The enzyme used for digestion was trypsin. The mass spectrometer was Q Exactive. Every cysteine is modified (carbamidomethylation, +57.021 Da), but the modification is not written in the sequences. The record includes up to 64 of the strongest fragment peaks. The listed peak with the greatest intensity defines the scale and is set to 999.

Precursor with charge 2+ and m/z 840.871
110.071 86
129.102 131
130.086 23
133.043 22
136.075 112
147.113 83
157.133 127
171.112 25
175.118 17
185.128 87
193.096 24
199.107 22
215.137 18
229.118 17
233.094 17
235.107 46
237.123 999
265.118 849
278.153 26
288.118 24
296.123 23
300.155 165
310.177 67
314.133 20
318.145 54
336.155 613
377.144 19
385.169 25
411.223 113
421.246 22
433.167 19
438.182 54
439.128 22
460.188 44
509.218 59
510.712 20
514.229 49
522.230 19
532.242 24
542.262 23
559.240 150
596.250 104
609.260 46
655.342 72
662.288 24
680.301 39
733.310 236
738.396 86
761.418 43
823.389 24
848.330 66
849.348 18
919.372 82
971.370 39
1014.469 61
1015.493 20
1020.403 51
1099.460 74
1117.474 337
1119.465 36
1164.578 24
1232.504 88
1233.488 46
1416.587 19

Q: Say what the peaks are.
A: 147.113 y1 +K; 278.153 y2 +M; 438.182 y3 +C; 509.218 y4 +A; 596.250 y5 +S; 733.310 y6 +H; 848.330 y7 +D; 919.372 y8 +A; 460.188 y8++; 510.712 y9++ +T; 1117.474 y10 +P; 559.240 y10++; 1232.504 y11 +D; 265.118 b2 +TY; 336.155 b3 +A; 129.102 y1-H2O; 130.086 y1-NH3; 1099.460 y10-H2O; 318.145 b3-H2O; 237.123 a2; 157.133 internal AI-CO; 171.112 internal PT-CO; 185.128 internal AI; 199.107 internal PT; 229.118 internal ID; 235.107 internal YA; 288.118 internal TAD; 296.123 internal DPT-H2O; 300.155 internal AID; 314.133 internal DPT; 385.169 internal DPTA; 522.230 internal PTADH; 609.260 internal PTADHS; 110.071 Imm-H; 133.043 Imm-C(cam); 136.075 Imm-Y

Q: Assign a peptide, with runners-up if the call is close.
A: TYAIDPTADHSACMK (very high)

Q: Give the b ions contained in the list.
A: b2 and b3.

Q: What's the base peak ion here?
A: m/z 237.123 is identified as a2, representing the first 2 residues (TY), charge 1+, minus CO.

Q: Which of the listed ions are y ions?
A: y1, y2, y3, y4, y5, y6, y7, y8, y9, y10 and y11.